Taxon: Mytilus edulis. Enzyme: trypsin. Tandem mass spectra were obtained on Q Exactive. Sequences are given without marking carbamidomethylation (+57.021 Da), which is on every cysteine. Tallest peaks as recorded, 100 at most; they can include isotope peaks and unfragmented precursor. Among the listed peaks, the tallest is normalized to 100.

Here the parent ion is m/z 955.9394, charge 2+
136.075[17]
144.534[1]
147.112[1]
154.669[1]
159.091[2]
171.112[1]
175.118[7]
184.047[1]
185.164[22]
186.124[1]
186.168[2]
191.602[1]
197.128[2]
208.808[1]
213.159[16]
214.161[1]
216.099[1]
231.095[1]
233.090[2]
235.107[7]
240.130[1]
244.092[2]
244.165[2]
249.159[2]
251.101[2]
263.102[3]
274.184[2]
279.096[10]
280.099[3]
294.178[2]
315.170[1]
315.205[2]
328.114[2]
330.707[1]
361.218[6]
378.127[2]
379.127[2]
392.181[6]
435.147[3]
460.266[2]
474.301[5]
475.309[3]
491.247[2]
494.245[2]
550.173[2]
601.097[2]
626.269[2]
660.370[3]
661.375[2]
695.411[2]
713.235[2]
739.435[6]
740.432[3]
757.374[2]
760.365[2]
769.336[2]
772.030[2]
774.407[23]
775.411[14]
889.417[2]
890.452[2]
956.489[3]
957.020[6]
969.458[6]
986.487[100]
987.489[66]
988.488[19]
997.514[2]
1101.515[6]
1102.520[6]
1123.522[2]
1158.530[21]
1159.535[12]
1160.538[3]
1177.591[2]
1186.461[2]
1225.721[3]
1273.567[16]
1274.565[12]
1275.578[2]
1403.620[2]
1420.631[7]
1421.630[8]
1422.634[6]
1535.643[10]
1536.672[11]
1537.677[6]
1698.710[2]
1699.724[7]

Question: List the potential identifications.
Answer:
1) VLYDFDGDPDNGELSVR [0.99]

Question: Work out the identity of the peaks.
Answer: y1+ (175.118); y2+ (274.184); y3+ (361.218); y4+ (474.301); y6+ (660.370); y7+ (774.407); y9+ (986.487); y10+ (1101.515); y11+ (1158.530); y12+ (1273.567); y13+ (1420.631); y14+ (1535.643); y15+ (1698.710); b2+ (213.159); b4+ (491.247); y7-NH3+ (757.374); y9-NH3+ (969.458); y13-NH3+ (1403.620); a2+ (185.164); internal DF-CO (235.107); internal YD-CO (251.101); internal DF (263.102); internal YD (279.096); internal DPD (328.114); internal DFD (378.127); internal LYD (392.181); internal DFDG (435.147); immonium Y (136.075); a2+ M+1 (186.168); b2+ M+1 (214.161); internal YD M+1 (280.099); y4+ M+1 (475.309); y6+ M+1 (661.375); y7+ M+1 (775.411); y9+ M+1 (987.489); y9+ M+2 (988.488); y10+ M+1 (1102.520); y11+ M+1 (1159.535); y11+ M+2 (1160.538); y12+ M+1 (1274.565); y12+ M+2 (1275.578); y13+ M+1 (1421.630); y13+ M+2 (1422.634)

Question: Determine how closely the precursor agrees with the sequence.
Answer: The calculated m/z comes out at 955.9420, for an error of -2.7 ppm.

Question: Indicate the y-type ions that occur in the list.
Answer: y1, y2, y3, y4, y6, y7, y9, y10, y11, y12, y13, y14 and y15.

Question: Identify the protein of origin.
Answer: Sorting nexin (MEDL_56230, A0A8S3UJS3), residues 10 to 26.